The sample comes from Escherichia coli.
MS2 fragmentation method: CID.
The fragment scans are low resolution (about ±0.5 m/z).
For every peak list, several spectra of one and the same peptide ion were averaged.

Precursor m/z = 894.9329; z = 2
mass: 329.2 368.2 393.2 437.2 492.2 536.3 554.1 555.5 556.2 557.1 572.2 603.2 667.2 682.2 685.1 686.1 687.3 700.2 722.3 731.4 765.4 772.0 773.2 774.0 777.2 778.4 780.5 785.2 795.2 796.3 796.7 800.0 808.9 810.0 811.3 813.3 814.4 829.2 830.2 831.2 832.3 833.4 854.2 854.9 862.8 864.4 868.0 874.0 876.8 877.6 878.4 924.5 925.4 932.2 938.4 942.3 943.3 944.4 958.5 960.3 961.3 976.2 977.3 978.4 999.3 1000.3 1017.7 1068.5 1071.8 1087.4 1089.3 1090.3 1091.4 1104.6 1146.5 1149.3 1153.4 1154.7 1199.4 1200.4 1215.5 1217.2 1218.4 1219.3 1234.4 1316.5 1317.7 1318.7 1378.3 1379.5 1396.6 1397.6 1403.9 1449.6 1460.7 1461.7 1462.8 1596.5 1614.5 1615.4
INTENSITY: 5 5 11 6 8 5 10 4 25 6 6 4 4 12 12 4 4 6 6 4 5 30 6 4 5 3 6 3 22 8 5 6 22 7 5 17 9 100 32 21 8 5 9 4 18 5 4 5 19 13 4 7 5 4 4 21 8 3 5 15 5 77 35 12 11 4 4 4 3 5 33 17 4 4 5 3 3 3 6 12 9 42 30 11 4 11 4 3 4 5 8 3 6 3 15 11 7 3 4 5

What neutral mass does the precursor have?
(m/z − 1.00728) × 2 = 1787.851 Da.

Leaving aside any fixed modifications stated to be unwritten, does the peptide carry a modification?
Yes, the following: oxidation on M16.

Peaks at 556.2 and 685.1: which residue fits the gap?
The spacing of 128.9 matches glutamate (E), whose residue mass is 129.0.

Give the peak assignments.
- y3, 393.2
- y4, 556.2
- y5, 685.1
- y6, 772.0
- y7, 829.2
- y8, 976.2
- y9, 1089.3
- y10, 1217.2
- y11, 1316.5
- y13, 1460.7
- y15²⁺, 808.9
- b7, 572.2
- b8, 700.2
- b9, 813.3
- b10, 960.3
- b14, 1396.6
- b16, 1614.5
- y5-H2O, 667.2
- y10-H2O, 1199.4
- y10-NH3, 1200.4
- b7-H2O, 554.1
- b8-H2O, 682.2
- b9-H2O, 795.2
- b10-H2O, 942.3
- b11-H2O, 999.3
- b12-NH3, 1087.4
- b13-H2O, 1215.5
- b14-NH3, 1379.5
- b15-H2O, 1449.6
- b16-H2O, 1596.5
- y4 iso1, 557.1
- y5 iso1, 686.1
- b9-H2O iso1, 796.3
- b9 iso1, 814.4
- y7 iso1, 830.2
- b10 iso1, 961.3
- y8 iso1, 977.3
- y9 iso1, 1090.3
- y11 iso1, 1317.7
- b14 iso1, 1397.6
- y13 iso1, 1461.7
- b16 iso1, 1615.4

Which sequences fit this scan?
TAGVGSVQLFGSEYAM[Oxidation]R 0.99

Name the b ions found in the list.
b7, b8, b9, b10, b14 and b16.

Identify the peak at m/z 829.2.
m/z 829.2 = y7; the last 7 residues (GSEYAMR), charge 1+.

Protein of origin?
Multidrug resistance protein MdtF (mdtF, P37637), residues 169 to 185.

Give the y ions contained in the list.
y3, y4, y5, y6, y7, y8, y9, y10, y11, y13 and y15.